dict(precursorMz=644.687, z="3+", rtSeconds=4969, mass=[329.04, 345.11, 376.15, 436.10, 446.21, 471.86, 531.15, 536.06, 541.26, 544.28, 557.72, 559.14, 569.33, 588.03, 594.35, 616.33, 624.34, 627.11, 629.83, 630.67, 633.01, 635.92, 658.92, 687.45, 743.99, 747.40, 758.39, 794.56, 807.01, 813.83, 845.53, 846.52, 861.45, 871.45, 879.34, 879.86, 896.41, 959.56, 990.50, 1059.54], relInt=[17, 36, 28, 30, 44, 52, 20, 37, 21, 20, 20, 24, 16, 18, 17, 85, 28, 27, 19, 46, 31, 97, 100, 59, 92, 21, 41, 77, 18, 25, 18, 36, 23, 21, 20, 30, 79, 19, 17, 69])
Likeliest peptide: (+229.16)-ATDIQLAENMGITGLR (0.99)
Matched intensity: 51%
Protein: Histidine biosynthesis bifunctional protein HisB (hisB, P06987)
Residues whose order the peaks leave open: A1-Q5, G14-L15
What each peak is: 658.92 b10^2, 743.99 b12^2, 616.33 y6, 794.56 b13^2, 687.45 b11^2, 446.21 y4, 758.39 b5, 536.06 b8^2, 345.11 y3, 879.86 b15^2, 813.83 b14-H2O^2, 861.45 y8, 541.26 y5-H2O, 871.45 b6, 747.40 y7, 531.15 y10^2, 588.03 y11^2, 990.50 y9

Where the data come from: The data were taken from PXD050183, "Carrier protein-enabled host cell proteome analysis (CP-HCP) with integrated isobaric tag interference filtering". organism=Escherichia coli. Conditions of this sample: strain: DH5-alpha; material: cell lysate digest; medium: LB broth. Proteolysis was carried out with trypsin. Setup: Orbitrap Fusion, CID. Low-resolution MS/MS; allow 0.5 m/z on fragment masses.